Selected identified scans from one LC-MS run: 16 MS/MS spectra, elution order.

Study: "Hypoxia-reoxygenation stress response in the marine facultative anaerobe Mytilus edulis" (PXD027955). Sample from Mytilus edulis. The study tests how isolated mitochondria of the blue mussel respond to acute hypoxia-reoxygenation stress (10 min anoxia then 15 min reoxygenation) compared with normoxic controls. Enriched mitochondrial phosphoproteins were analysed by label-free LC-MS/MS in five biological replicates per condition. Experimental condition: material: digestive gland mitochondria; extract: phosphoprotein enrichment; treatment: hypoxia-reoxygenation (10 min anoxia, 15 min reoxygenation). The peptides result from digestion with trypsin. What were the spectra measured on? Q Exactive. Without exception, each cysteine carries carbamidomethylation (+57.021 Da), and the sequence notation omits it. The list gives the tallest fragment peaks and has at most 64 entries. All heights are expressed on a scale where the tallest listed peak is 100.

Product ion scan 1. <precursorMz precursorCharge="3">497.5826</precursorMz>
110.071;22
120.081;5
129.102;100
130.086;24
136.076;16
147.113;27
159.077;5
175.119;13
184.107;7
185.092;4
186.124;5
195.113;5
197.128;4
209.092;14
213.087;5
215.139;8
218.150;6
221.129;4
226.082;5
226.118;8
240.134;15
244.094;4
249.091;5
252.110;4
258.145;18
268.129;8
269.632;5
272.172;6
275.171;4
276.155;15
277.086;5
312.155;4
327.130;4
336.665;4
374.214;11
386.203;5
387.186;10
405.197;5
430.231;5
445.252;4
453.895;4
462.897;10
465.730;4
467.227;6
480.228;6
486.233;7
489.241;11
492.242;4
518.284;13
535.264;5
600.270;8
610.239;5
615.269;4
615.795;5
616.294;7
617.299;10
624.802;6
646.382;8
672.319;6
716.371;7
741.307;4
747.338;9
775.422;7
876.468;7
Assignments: 147.113 y1 +K, 276.155 y2 +E, 405.197 y3 +E, 518.284 y4 +I, 646.382 y5 +K, 775.422 y6 +E, 876.468 y7 +T, 624.802 y10²⁺ +ENE, 486.233 b4, 615.269 b5 +E, 129.102 y1-H2O, 130.086 y1-NH3, 258.145 y2-H2O, 387.186 y3-H2O, 430.231 y7-NH3²⁺, 615.795 y10-H2O²⁺, 616.294 y10-NH3²⁺, 226.118 b2-NH3, 535.264 b9-NH3²⁺
First choice: NKENETEKIEEK
Match confidence: almost certain, 99%
Other possibilities: n/a
Molecular formula: C61H103N17O26

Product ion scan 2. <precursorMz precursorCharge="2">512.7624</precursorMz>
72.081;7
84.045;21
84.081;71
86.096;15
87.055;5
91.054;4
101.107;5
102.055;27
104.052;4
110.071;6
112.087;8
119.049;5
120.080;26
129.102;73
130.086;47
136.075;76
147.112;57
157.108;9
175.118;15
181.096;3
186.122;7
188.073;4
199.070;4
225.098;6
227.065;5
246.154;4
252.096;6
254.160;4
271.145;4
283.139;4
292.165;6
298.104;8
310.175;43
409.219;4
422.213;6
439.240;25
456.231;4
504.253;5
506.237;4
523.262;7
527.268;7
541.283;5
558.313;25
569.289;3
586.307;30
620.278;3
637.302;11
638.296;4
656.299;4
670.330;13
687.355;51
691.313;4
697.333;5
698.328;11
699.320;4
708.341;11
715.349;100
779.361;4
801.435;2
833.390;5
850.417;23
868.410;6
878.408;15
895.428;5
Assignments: 147.112 y1 +K, 310.175 y2 +Y, 868.410 y7, 254.160 b2 +RP, 439.240 b4 +AN, 586.307 b5 +F, 715.349 b6 +E, 878.408 b7 +Y, 129.102 y1-H2O, 130.086 y1-NH3, 292.165 y2-H2O, 422.213 b4-NH3, 697.333 b6-H2O, 698.328 b6-NH3, 558.313 a5, 687.355 a6, 850.417 a7, 504.253 p-NH3²⁺, 283.139 PAN internal, 84.045 immonium E-H2O, 84.081 immonium K-NH3, 87.055 immonium N, 101.107 immonium K, 102.055 immonium E, 112.087 immonium R-NH3, 120.080 immonium F, 136.075 immonium Y
First choice: RPANFEYK
Match confidence: almost certain, 99%
Other possibilities: n/a
Molecular formula: C47H69N13O13
Likely also present: EDAANNYAR/2 at m/z 512.23, with 175.118 y1, 246.154 y2, 409.219 y3, 523.262 y4, 637.302 y5, 708.341 y6

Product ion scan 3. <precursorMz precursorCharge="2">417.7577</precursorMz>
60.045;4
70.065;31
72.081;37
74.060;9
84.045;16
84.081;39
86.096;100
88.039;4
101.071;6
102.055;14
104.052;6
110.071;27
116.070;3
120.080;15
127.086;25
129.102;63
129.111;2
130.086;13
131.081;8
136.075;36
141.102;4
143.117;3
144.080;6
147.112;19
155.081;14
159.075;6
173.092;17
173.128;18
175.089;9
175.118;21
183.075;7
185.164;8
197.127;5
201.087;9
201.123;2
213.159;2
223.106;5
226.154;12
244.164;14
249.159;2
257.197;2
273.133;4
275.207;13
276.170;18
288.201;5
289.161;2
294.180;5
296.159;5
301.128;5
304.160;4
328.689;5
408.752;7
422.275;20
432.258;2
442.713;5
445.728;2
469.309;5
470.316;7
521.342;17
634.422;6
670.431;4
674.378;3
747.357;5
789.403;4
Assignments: 147.112 y1 +K, 275.207 y2 +K, 422.275 y3 +F, 521.342 y4 +V, 634.422 y5 +L, 201.087 b2 +EA, 129.102 y1-H2O, 130.086 y1-NH3, 257.197 y2-H2O, 183.075 b2-H2O, 296.159 b3-H2O, 102.055 a1, 173.092 a2, 408.752 p-H2O²⁺, 72.081 immonium V, 84.045 immonium E-H2O, 84.081 immonium K-NH3, 86.096 immonium L/I, 120.080 immonium F
First choice: EALVFKK
Match confidence: almost certain, 99%
Other possibilities: n/a
Molecular formula: C40H67N9O10

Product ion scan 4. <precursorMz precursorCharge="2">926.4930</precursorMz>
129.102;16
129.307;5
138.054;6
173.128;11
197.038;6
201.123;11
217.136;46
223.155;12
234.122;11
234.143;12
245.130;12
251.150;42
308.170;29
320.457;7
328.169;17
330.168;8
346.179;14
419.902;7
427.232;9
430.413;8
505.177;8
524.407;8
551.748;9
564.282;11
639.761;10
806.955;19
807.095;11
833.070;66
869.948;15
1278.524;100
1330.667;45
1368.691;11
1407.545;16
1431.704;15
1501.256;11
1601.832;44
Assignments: 234.143 y2 +SK, 1330.667 y12, 1431.704 y13 +T, 1601.832 y15 +GL, 869.948 y16²⁺ +H, 251.150 b2 +LH, 308.170 b3 +G, 129.102 y1-H2O, 223.155 a2
First choice: LHGLTPARPQELSSMSK
Match confidence: highly likely, 90%
Other possibilities: n/a
Molecular formula: C79H134N24O25S

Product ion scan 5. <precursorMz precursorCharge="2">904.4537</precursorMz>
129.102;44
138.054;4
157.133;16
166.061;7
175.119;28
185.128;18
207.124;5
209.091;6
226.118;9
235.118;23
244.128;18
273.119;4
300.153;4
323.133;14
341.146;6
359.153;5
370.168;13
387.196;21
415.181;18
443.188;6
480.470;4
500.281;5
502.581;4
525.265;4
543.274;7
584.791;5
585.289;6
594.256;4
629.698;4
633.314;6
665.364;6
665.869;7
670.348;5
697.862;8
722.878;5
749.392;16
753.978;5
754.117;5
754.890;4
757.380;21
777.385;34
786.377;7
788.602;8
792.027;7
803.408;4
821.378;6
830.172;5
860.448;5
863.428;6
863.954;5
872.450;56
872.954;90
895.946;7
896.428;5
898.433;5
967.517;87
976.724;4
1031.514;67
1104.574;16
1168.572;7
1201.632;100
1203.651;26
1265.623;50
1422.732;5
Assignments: 175.119 y1 +R, 387.196 y3 +PD, 500.281 y4 +L, 821.378 y7 +SM(+15.99)S, 1031.514 y9 +PI, 1168.572 y10 +H, 584.791 y10²⁺, 1265.623 y11 +P, 633.314 y11²⁺, 185.128 b2 +AL, 300.153 b3 +D, 415.181 b4 +D, 543.274 b5 +K, 777.385 b7 +PH, 273.119 y2-NH3, 370.168 y3-NH3, 670.348 y6-CH4SO, 757.380 y7-CH4SO, 967.517 y9-CH4SO, 1104.574 y10-CH4SO, 1201.632 y11-CH4SO, 525.265 b5-H2O, 157.133 a2, 749.392 a7, 872.450 p-CH4SO²⁺, 895.946 p-NH3²⁺, 359.153 DDK internal, 585.289 y10²⁺ 13C, 872.954 p-CH4SO²⁺ 13C
First choice: ALDDKPHPISM(+15.99)SLPDR
Match confidence: almost certain, 99%
Other possibilities: n/a
Molecular formula: C77H126N22O26S

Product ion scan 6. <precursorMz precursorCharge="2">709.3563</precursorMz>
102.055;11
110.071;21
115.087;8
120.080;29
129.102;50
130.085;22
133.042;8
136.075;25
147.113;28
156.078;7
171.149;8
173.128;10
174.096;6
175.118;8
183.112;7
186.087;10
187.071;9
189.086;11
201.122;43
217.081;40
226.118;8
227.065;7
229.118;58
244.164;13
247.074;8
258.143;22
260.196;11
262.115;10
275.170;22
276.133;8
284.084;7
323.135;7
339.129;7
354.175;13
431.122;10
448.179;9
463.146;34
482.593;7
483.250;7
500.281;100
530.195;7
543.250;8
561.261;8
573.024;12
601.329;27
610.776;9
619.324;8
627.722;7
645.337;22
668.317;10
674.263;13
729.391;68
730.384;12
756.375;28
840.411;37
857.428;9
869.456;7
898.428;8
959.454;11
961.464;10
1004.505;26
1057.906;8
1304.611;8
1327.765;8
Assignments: 147.113 y1 +K, 275.170 y2 +Q, 500.281 y4 +PQ, 601.329 y5 +T, 729.391 y7 +GA, 1004.505 y9 +FQ, 1304.611 y12 +DAN, 229.118 b2 +ID, 561.261 b5 +ANF, 129.102 y1-H2O, 130.085 y1-NH3, 258.143 y2-NH3, 483.250 y4-NH3, 840.411 y8-NH3, 543.250 b5-H2O, 201.122 a2, 186.087 AN internal, 187.071 DA internal, 226.118 PQ internal, 262.115 NF internal, 276.133 FQ internal, 354.175 PQQ internal, 448.179 DANF internal, 120.080 immonium F
First choice: IDANFQGATPQQK
Match confidence: almost certain, 99%
Other possibilities: n/a
Molecular formula: C61H96N18O21

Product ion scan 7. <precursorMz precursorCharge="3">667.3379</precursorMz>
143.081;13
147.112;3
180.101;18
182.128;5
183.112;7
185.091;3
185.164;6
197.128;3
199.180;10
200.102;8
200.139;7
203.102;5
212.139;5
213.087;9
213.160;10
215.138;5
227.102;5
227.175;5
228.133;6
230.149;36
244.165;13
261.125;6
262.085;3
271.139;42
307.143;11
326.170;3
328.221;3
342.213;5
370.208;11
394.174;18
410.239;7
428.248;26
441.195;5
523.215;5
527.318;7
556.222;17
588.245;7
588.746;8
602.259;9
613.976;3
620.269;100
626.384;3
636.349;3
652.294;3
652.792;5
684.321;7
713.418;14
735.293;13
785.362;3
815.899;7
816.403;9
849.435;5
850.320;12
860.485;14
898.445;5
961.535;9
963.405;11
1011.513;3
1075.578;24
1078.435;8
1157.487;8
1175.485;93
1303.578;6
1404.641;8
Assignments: 147.112 y1 +K, 307.143 y2 +C, 394.174 y3 +S, 523.215 y4 +E, 620.269 y5 +P, 735.293 y6 +D, 850.320 y7 +D, 963.405 y8 +I, 1078.435 y9 +D, 1175.485 y10 +P, 588.245 y10²⁺, 1303.578 y11 +K, 652.294 y11²⁺, 815.899 y14²⁺ +LIT, 143.081 b2 +AA, 271.139 b3 +Q, 370.208 b4 +V, 602.259 y5-H2O, 342.213 a4, 185.091 PD-CO internal, 185.164 VL-CO internal, 197.128 IT-H2O internal, 199.180 LI-CO internal, 200.102 AQ internal, 200.139 QV-CO internal, 212.139 TK-H2O internal, 213.087 PD internal, 213.160 VL internal, 215.138 IT internal, 227.102 PE internal, 227.175 LI internal, 228.133 QV internal, 230.149 TK internal, 326.170 PDI internal, 328.221 LIT internal, 441.195 PDID internal, 556.222 PDIDD internal, 588.746 y10²⁺ 13C, 816.403 y14²⁺ 13C
First choice: AAQVLITKPDIDDPESCK
Match confidence: almost certain, 99%
Other possibilities: n/a
Molecular formula: C85H142N22O31S

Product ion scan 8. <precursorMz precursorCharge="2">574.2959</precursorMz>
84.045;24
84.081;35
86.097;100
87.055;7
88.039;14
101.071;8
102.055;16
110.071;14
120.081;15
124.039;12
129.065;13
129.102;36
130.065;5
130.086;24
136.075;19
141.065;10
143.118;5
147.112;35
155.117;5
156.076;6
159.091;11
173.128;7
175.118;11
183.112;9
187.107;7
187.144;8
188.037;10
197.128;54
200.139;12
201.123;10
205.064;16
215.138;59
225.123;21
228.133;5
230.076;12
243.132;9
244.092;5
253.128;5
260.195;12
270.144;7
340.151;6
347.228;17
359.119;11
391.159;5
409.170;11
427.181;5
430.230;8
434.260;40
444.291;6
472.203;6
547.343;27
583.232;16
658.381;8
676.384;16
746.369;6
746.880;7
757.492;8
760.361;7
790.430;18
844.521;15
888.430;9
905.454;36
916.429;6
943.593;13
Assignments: 147.112 y1 +K, 260.195 y2 +I, 347.228 y3 +S, 434.260 y4 +S, 547.343 y5 +L, 676.384 y6 +E, 790.430 y7 +N, 905.454 y8 +D, 243.132 b2 +EL, 472.203 b4 +DN, 129.102 y1-H2O, 130.086 y1-NH3, 888.430 y8-NH3, 225.123 b2-H2O, 340.151 b3-H2O, 583.232 b5-H2O, 102.055 a1, 215.138 a2, 173.128 LS-CO internal, 183.112 LS-H2O internal, 201.123 LS internal, 230.076 DN internal, 244.092 NE internal, 359.119 DNE internal, 84.045 immonium E-H2O, 84.081 immonium K-NH3, 86.097 immonium L/I, 87.055 immonium N, 88.039 immonium D
First choice: ELDNELSSIK
Match confidence: almost certain, 99%
Other possibilities: n/a
Molecular formula: C48H82N12O20

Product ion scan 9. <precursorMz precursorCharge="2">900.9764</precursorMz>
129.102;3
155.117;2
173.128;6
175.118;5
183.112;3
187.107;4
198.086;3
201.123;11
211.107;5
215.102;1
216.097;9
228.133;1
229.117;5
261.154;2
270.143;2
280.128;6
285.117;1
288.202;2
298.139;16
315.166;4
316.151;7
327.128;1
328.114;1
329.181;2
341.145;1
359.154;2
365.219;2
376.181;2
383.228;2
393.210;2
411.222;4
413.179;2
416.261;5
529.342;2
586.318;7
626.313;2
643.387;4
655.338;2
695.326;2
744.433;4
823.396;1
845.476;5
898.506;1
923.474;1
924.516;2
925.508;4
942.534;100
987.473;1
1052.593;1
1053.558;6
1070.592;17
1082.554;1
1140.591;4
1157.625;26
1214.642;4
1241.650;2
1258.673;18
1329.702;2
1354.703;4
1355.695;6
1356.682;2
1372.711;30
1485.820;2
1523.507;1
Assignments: 175.118 y1 +R, 288.202 y2 +I, 416.261 y3 +Q, 529.342 y4 +I, 643.387 y5 +N, 744.433 y6 +T, 845.476 y7 +T, 942.534 y8 +P, 1070.592 y9 +Q, 1157.625 y10 +S, 1258.673 y11 +T, 1372.711 y12 +N, 229.117 b2 +EV, 316.151 b3 +S, 924.516 y8-H2O, 925.508 y8-NH3, 1053.558 y9-NH3, 1140.591 y10-NH3, 1241.650 y11-NH3, 1354.703 y12-H2O, 1355.695 y12-NH3, 211.107 b2-H2O, 298.139 b3-H2O, 411.222 b4-H2O, 626.313 b6-H2O, 201.123 a2, 187.107 VS internal, 198.086 NT-H2O internal, 216.097 NT internal, 228.133 IN internal, 315.166 SIN internal, 329.181 INT internal, 655.338 PTTNIQ internal
First choice: EVSINTSQPTTNIQIR
Match confidence: almost certain, 99%
Other possibilities: n/a
Molecular formula: C75H129N23O28

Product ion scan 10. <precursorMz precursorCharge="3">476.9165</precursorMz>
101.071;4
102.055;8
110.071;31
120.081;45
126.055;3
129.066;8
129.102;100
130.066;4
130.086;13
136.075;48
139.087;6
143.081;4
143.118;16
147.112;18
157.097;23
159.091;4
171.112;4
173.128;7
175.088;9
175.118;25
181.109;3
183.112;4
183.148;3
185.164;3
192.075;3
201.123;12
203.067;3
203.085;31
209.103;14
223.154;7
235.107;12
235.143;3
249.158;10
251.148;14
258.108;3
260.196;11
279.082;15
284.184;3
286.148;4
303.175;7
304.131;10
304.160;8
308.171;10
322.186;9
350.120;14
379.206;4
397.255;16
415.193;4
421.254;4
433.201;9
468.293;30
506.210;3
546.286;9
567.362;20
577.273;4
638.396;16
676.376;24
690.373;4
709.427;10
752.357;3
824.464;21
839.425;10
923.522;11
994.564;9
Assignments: 147.112 y1 +K, 260.196 y2 +L, 397.255 y3 +H, 468.293 y4 +A, 567.362 y5 +V, 284.184 y5²⁺, 638.396 y6 +A, 709.427 y7 +A, 824.464 y8 +D, 923.522 y9 +V, 994.564 y10 +A, 157.097 b2 +GV, 304.131 b3 +M(+15.99), 506.210 b5 +MA, 130.086 y1-NH3, 139.087 b2-H2O, 129.102 a2, 143.081 AA internal, 143.118 AV-CO internal, 171.112 AV internal, 175.088 MA-CO internal, 181.109 AH-CO internal, 203.085 MA internal, 209.103 AH internal, 223.154 HL-CO internal, 251.148 HL internal, 258.108 DAA internal, 279.082 M(+15.99)M internal, 308.171 VAH internal, 322.186 AHL internal, 350.120 M(+15.99)MA internal, 379.206 AVAH internal, 421.254 VAHL internal, 110.071 immonium H
First choice: GVM(+15.99)MAVDAAVAHLK
Match confidence: highly likely, 90%
Other possibilities: GVMM(+15.99)AVDAAVAHLK (less likely, 10%)
Molecular formula: C61H105N17O18S2

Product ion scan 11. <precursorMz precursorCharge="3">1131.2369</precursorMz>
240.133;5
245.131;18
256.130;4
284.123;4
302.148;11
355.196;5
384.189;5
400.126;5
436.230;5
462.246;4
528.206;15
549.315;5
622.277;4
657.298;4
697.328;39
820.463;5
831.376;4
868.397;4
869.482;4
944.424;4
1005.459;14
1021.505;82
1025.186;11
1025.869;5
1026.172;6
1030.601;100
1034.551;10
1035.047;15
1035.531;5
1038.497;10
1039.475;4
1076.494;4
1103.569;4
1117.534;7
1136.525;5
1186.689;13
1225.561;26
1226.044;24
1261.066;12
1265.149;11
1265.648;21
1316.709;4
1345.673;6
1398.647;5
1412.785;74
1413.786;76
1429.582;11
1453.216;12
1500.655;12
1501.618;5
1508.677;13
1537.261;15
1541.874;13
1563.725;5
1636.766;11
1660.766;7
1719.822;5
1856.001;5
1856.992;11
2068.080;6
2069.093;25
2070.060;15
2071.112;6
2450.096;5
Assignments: 436.230 y4, 549.315 y5 +I, 820.463 y8 +SAI, 1030.601 y10 +PI, 1186.689 y12 +GV, 1412.785 y14 +PE, 1856.001 y17 +WEK, 2068.080 y19 +PD, 1034.551 y19²⁺, 1265.149 y23²⁺, 302.148 b3-H2O, 240.133 APA internal, 256.130 PAS internal, 284.123 PEG internal, 355.196 EKP internal, 384.189 PASQ internal, 462.246 PNIH internal, 528.206 PDWE internal, 1035.047 y19²⁺ 13C, 1265.648 y23²⁺ 13C, 1413.786 y14 13C, 1856.992 y17 13C
First choice: FTAPASQCPNIHPDWEKPEGVPISAIIFGGR
Match confidence: highly likely, 90%
Other possibilities: n/a
Molecular formula: C154H231N41O44S

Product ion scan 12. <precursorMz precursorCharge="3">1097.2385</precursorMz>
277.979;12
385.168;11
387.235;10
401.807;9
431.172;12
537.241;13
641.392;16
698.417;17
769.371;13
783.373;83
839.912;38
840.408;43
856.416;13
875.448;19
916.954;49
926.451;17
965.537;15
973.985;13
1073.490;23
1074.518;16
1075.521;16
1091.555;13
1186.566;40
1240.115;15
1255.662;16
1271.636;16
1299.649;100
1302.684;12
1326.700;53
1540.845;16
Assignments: 641.392 y6, 698.417 y7 +G, 1255.662 y12, 1326.700 y13 +A, 1540.845 y15 +TI, 1073.490 b9, 537.241 b9²⁺, 1186.566 b10 +L, 1299.649 b11 +L, 783.373 b13²⁺ +HE, 839.912 b14²⁺ +L, 875.448 b15²⁺ +A, 1075.521 b19²⁺, 1240.115 b22²⁺ +TNN, 926.451 b8-H2O, 916.954 b16-H2O²⁺, 973.985 b17-NH3²⁺, 1091.555 p-NH3³⁺, 840.408 b14²⁺ 13C
First choice: STDRNEQIELLHELATIADTNNLGPAVQVK
Match confidence: highly likely, 90%
Other possibilities: n/a
Molecular formula: C140H233N41O50

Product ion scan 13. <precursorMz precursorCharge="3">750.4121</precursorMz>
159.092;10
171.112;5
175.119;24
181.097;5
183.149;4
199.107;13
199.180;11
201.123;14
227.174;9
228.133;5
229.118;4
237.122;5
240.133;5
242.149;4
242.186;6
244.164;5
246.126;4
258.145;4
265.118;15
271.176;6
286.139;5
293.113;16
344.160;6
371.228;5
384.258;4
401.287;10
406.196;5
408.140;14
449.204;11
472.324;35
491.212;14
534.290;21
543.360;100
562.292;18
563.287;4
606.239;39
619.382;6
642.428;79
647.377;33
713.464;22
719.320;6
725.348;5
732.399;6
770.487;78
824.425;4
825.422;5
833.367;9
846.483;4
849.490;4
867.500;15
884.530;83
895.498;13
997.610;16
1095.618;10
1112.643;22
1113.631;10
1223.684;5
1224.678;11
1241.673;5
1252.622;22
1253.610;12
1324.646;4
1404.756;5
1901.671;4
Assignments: 175.119 y1 +R, 401.287 y3 +LL, 472.324 y4 +A, 543.360 y5 +A, 642.428 y6 +V, 713.464 y7 +A, 770.487 y8 +G, 884.530 y9 +N, 997.610 y10 +L, 1112.643 y11 +D, 1241.673 y12 +E, 1404.756 y13 +Y, 242.186 b2 +LK, 371.228 b3 +E, 534.290 b4 +Y, 647.377 b5 +L, 1252.622 b10, 271.176 y2-NH3, 384.258 y3-NH3, 867.500 y9-NH3, 1095.618 y11-NH3, 1223.684 y12-H2O, 619.382 a5, 171.112 AV internal, 181.097 PT-H2O internal, 199.107 PT internal, 199.180 LL-CO internal, 201.123 DL-CO internal, 227.174 LL internal, 228.133 LN internal, 229.118 DL internal, 237.122 TY-CO internal, 240.133 KE-H2O internal, 242.149 AVA internal, 258.145 KE internal, 265.118 TY internal, 293.113 EY internal, 406.196 EYL internal, 408.140 YED internal, 491.212 PTYE internal, 606.239 PTYED internal, 719.320 PTYEDL internal
First choice: LKEYLPTYEDLNGAVAALLR
Match confidence: almost certain, 99%
Other possibilities: n/a
Molecular formula: C103H165N25O31

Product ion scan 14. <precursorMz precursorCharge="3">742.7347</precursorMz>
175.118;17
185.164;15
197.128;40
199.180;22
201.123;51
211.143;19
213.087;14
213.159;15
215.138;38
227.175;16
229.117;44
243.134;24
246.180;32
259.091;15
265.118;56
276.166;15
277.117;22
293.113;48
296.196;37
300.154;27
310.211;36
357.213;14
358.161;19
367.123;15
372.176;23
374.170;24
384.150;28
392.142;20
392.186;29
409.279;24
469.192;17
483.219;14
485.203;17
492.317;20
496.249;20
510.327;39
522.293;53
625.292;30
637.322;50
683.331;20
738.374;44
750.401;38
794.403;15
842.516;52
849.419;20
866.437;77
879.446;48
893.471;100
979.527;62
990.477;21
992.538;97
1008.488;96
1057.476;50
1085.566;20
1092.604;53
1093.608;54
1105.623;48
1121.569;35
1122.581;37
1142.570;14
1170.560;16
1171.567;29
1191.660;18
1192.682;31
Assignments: 246.180 y2 +VK, 522.293 y4 +FE, 637.322 y5 +D, 750.401 y6 +L, 879.446 y7 +E, 1008.488 y8 +E, 1121.569 y9 +I, 197.128 b2 +VP, 310.211 b3 +L, 409.279 b4 +V, 510.327 b5 +T, 893.471 b9, 992.538 b10 +V, 1105.623 b11 +L, 357.213 y3-H2O, 990.477 y8-H2O, 492.317 b5-H2O, 358.161 ELD internal, 372.176 IEE internal, 384.150 PNGD internal, 392.142 DFE internal, 483.219 PNGDV internal, 1122.581 y9 13C
First choice: VPLVTPNGDVLIEELDFEVK
Match confidence: almost certain, 99%
Other possibilities: n/a
Molecular formula: C102H164N22O33

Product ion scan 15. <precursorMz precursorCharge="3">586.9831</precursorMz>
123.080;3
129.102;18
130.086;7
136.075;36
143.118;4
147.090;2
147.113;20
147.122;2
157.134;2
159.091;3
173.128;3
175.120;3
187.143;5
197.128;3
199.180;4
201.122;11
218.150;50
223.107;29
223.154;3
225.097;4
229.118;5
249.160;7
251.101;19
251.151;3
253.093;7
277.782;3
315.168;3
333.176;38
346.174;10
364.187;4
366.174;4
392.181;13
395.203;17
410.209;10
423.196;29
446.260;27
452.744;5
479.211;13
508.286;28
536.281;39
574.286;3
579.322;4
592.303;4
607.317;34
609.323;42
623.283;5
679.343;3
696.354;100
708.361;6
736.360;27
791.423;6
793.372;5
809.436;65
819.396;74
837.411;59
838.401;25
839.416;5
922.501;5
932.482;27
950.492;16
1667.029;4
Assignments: 147.113 y1 +K, 218.150 y2 +A, 333.176 y3 +D, 446.260 y4 +L, 609.323 y5 +Y, 696.354 y6 +S, 809.436 y7 +L, 423.196 b4, 536.281 b5 +I, 607.317 b6 +A, 736.360 b7 +E, 837.411 b8 +T, 950.492 b9 +I, 129.102 y1-H2O, 130.086 y1-NH3, 201.122 y2-NH3, 315.168 y3-H2O, 791.423 y7-H2O, 819.396 b8-H2O, 932.482 b9-H2O, 143.118 a2, 395.203 a4, 508.286 a5, 579.322 a6, 708.361 a7, 922.501 a9, 223.107 SY-CO internal, 223.154 HI-CO internal, 225.097 DH-CO internal, 229.118 LD internal, 251.101 SY internal, 251.151 HI internal, 253.093 DH internal, 346.174 LSY-H2O internal, 364.187 LSY internal, 366.174 LDH internal, 392.181 YLD internal, 479.211 SYLD internal, 136.075 immonium Y
First choice: GLDHIAETILSYLDAK
Match confidence: almost certain, 99%
Other possibilities: n/a
Molecular formula: C79H127N19O26

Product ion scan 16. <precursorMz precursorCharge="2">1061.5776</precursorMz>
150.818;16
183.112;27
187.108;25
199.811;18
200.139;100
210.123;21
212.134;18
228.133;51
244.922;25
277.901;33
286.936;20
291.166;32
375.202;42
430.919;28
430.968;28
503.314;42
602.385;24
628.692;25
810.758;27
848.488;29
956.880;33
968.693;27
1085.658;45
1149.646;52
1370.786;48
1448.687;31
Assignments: 291.166 y3 +GSK, 503.314 y5 +LV, 602.385 y6 +V, 848.488 y8 +VM(+15.99), 1149.646 y11 +STI, 228.133 b2 +QV, 375.202 b3 +F, 1085.658 y11-CH4SO, 1370.786 y14-CH4SO, 210.123 b2-H2O, 200.139 a2
First choice: QVFVDVDGISTIVM(+15.99)VLVGSK
Match confidence: highly likely, 90%
Other possibilities: n/a
Molecular formula: C95H160N22O30S